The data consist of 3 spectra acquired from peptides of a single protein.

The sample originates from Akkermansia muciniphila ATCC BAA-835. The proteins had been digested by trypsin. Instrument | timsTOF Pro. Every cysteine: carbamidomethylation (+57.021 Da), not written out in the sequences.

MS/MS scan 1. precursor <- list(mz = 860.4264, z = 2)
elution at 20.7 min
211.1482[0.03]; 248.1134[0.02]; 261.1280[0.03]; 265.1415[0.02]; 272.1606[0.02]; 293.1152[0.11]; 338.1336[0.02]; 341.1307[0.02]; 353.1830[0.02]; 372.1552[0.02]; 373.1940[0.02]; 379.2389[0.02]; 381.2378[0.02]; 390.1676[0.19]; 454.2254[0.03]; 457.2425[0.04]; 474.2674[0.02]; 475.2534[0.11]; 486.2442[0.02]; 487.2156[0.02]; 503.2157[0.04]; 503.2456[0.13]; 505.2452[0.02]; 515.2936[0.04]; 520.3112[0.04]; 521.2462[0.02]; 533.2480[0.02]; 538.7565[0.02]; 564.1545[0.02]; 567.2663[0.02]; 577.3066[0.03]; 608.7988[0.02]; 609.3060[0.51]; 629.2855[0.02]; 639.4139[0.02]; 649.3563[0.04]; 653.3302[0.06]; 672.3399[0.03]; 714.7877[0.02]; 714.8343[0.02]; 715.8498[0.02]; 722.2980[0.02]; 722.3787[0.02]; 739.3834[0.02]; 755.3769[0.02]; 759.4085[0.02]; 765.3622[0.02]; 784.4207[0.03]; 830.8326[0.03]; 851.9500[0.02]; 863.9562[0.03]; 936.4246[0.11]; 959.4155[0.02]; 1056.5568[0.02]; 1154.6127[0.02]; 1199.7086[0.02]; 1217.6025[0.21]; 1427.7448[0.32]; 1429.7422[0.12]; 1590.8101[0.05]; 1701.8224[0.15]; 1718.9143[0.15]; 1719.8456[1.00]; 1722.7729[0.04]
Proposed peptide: EYPIPAIGDDEM[Oxidation]LIK (very high)
Annotation: int(M[Oxidation]L) (261.1280), b2+ (293.1152), b3-H2O+ (372.1552), b3+ (390.1676), int(PAIGD) (454.2254), a4+ (475.2534), b4+ (503.2456), y4+ (520.3112), y11-CH4SO++ (577.3066), y11++ (609.3060), y5+ (649.3563), b6-H2O+ (653.3302), b7+ (784.4207), y8+ (936.4246), y10-CH4SO+ (1056.5568), y11+ (1217.6025), y13+ (1427.7448), y14+ (1590.8101), prec+ (1719.8456)

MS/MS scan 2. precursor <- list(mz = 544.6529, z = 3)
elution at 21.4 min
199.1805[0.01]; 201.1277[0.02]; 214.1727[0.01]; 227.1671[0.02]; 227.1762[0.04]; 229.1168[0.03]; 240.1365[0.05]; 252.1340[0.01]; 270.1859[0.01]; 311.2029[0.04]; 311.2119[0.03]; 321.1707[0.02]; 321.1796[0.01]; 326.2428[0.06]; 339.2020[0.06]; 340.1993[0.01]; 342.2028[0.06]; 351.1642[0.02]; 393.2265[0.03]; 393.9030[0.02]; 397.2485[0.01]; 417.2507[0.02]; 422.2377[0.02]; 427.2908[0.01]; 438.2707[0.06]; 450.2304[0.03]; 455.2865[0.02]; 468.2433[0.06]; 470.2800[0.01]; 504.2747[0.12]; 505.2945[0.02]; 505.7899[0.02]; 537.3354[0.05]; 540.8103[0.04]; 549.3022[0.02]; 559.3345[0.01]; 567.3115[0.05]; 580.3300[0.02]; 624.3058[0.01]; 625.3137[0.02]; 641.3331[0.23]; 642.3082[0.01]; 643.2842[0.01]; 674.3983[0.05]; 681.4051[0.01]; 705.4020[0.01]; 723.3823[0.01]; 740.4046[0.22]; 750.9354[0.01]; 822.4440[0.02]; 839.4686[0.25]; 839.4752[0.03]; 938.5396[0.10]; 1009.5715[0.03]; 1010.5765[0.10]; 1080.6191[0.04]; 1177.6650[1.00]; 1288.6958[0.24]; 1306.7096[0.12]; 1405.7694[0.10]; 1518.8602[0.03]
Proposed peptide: ILVEPAAVVVHSLER (very high)
Annotation: a2+ (199.1805), b2+ (227.1762), int(VE) (229.1168), y5++ (321.1707), b3+ (326.2428), int(PAAV) (339.2020), int(LVE) (342.2028), y3+ (417.2507), a4+ (427.2908), int(PAAVV) (438.2707), b4+ (455.2865), y4+ (504.2747), y9++ (505.2945), int(PAAVVV) (537.3354), y10++ (540.8103), y11-H2O++ (580.3300), y5-NH3+ (624.3058), y5+ (641.3331), y6-NH3+ (723.3823), y6+ (740.4046), y14-H2O++ (750.9354), y7-NH3+ (822.4440), y7+ (839.4752), y8+ (938.5396), y9+ (1009.5715), y10+ (1080.6191), y11+ (1177.6650), y12-H2O+ (1288.6958), y12+ (1306.7096), y13+ (1405.7694), y14+ (1518.8602)

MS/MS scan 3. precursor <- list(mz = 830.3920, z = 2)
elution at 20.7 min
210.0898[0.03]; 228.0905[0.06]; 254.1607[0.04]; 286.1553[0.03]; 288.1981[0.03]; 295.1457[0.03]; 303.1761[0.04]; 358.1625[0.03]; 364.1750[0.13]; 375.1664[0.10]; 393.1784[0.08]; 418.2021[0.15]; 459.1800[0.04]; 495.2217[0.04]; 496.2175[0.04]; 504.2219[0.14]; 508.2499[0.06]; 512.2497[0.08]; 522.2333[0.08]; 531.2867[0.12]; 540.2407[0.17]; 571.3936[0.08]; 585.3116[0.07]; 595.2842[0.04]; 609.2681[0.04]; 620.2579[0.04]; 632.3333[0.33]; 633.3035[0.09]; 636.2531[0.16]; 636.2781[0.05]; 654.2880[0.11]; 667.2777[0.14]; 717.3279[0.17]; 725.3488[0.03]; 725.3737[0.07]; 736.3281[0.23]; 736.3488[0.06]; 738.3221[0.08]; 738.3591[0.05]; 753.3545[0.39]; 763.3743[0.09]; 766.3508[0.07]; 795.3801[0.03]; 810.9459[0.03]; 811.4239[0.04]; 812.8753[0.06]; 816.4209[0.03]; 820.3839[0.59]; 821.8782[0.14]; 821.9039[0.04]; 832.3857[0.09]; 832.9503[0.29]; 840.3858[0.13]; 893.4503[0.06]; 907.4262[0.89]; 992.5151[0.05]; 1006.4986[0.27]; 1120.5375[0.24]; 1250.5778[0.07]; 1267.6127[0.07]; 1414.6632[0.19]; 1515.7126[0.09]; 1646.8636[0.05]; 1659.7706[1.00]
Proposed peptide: GSTFFNVSGMTLDQR (very high)
Annotation: int(FF) (295.1457), y2+ (303.1761), b4-H2O+ (375.1664), b4+ (393.1784), y3+ (418.2021), int(FFNV) (508.2499), a5+ (512.2497), b5-H2O+ (522.2333), y4+ (531.2867), b5+ (540.2407), y5+ (632.3333), b6-H2O+ (636.2781), b6+ (654.2880), b7-NH3+ (736.3281), b7+ (753.3545), y6+ (763.3743), prec-NH3++ (821.8782), b8+ (840.3858), y8+ (907.4262), y9+ (1006.4986), y10+ (1120.5375), y11-NH3+ (1250.5778), y11+ (1267.6127), y12+ (1414.6632), y13+ (1515.7126), prec+ (1659.7706)

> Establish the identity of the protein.
Alcohol dehydrogenase zinc-binding domain protein (Amuc_2116, B2UPP7).

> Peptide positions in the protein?
EYPIPAIGDDEMLIK (20-34), GSTFFNVSGMTLDQR (142-156), ILVEPAAVVVHSLER (157-171).

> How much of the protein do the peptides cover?
That is 45 of 373 residues, so 12%.